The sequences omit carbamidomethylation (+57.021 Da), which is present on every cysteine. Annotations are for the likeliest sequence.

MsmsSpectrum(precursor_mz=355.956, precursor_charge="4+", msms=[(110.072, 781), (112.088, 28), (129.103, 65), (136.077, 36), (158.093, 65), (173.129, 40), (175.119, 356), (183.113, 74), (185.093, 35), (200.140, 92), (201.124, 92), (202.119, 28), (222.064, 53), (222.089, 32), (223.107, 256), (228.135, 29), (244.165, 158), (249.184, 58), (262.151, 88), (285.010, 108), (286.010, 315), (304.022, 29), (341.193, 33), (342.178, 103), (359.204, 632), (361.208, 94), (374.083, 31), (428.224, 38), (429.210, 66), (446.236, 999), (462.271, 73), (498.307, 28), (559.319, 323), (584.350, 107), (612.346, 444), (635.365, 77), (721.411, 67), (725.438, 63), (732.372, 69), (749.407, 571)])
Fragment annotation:
y_4	446.24
imm H	110.07
y_3	359.20
y_1	175.12
y_5	559.32
y_3-NH3	342.18
IS internal	201.12
a_2	200.14
y_2	262.15
IS-H2O internal	183.11
y_4-NH3	429.21
y_1-NH3	158.09
b_6	725.44
IS-CO internal	173.13
y_4-H2O	428.22
SP internal	185.09
y_3-H2O	341.19
b_2	228.14
IRVE internal	498.31
imm R-NH3	112.09
Sequence: INIRVEHISPSR 0.99
Mods: none | Calculated monoisotopic mass: 1419.7946 Da | Matched intensity: 60% | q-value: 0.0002 | Protein match: 60S ribosomal protein L21-A (BJF96_g8705, A0A2J8DQX4) | Order not shown by the fragments: I1-N2, I3-E6

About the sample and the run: Taxon: Verticillium dahliae JR2. Proteins were cut into peptides with trypsin. The data come from Q Exactive HF. The peak lists were processed by MaxQuant, which moves fragments of known charge to their 1+ m/z.